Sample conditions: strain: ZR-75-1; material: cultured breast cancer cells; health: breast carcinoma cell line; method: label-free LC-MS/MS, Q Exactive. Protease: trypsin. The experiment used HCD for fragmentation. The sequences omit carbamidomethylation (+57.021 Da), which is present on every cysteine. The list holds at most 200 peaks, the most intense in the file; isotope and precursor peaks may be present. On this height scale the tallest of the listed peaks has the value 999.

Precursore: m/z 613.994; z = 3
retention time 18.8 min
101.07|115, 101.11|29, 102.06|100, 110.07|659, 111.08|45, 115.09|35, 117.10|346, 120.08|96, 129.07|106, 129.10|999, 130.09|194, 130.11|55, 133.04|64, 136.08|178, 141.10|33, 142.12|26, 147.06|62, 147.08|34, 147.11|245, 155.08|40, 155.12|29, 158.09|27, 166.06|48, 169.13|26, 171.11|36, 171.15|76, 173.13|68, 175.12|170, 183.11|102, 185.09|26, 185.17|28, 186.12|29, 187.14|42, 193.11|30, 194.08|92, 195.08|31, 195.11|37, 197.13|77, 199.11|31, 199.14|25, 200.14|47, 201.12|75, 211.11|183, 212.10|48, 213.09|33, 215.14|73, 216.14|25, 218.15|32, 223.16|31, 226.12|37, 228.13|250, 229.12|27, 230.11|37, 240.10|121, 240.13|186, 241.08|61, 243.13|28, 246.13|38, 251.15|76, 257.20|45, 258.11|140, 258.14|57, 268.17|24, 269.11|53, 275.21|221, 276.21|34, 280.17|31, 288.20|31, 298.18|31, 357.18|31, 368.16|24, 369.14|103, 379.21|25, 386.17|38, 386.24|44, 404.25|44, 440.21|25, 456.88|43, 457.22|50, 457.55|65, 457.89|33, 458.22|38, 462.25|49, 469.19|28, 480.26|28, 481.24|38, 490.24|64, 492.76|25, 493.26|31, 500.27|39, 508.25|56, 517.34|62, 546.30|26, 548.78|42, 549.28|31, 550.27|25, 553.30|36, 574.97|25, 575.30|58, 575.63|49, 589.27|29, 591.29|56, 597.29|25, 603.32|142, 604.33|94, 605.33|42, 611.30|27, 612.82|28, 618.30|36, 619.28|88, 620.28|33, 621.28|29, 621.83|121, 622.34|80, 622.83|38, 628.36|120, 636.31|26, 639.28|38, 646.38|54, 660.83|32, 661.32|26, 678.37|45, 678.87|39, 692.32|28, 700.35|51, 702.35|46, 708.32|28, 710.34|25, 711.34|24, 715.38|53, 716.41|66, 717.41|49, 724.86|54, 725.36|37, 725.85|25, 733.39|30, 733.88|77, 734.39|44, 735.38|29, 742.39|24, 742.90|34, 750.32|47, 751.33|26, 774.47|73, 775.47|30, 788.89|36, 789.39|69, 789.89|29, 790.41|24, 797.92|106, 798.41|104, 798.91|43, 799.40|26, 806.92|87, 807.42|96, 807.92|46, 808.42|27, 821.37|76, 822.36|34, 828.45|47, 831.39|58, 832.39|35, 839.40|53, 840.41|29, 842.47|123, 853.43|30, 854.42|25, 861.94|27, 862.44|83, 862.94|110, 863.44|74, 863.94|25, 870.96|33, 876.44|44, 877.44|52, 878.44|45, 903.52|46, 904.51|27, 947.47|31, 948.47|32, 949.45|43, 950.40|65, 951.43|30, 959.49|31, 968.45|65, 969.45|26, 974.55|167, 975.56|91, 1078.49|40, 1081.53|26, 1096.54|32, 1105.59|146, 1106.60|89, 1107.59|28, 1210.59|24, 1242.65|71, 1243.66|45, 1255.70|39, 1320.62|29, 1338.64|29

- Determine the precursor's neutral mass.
  The m/z less the proton mass (1.00728), all multiplied by 3, is 1838.960 Da.

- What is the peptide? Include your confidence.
  VQEQLHMAEKELEKK (very high, 99%)

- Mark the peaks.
  y1-H2O	129.10
immonium H	110.07
b2	228.13
y1	147.11
y2	275.21
y1-NH3	130.09
b2-NH3	211.11
y8	974.55
y9	1105.59
y10++	621.83
immonium Q	101.07
y14-NH3++ 13C	862.94
y13-H2O++	797.92
y13-H2O++ 13C	798.41
immonium E	102.06
y13++ 13C	807.42
y8 13C	975.56
y9 13C	1106.60
y13++	806.92
y14-NH3++	862.44
y10++ 13C	622.34
y12-NH3++	733.88
y14-NH3++ 13C2	863.44
y6	774.47
y10	1242.65
y4	517.34
internal-EQLH	508.25
y1-H2O 13C	130.11
y5	646.38
a2	200.14
y7	903.52
y13++ 13C2	807.92
y10 13C	1243.66
immonium H 13C	111.08
y2-H2O	257.20
y11++	678.37
y3-H2O	386.24
y3	404.25
y13-H2O++ 13C2	798.91
y11++ 13C	678.87
internal-EKEL	500.27
internal-QEQ	386.17
internal-AEKE	458.22
y9++	553.30
y2 13C	276.21
b3	357.18
y12-H2O++	733.39
y6 13C	775.47
b6	735.38
immonium K	101.11
y9 13C2	1107.59
internal-HMAE	469.19
y13++ 13C3	808.42
y14-H2O++	861.94
y7 13C	904.51
internal-QLH	379.21
y14-NH3++ 13C3	863.94
internal-QEQ-H2O	368.16

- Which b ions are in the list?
  b2, b3 and b6.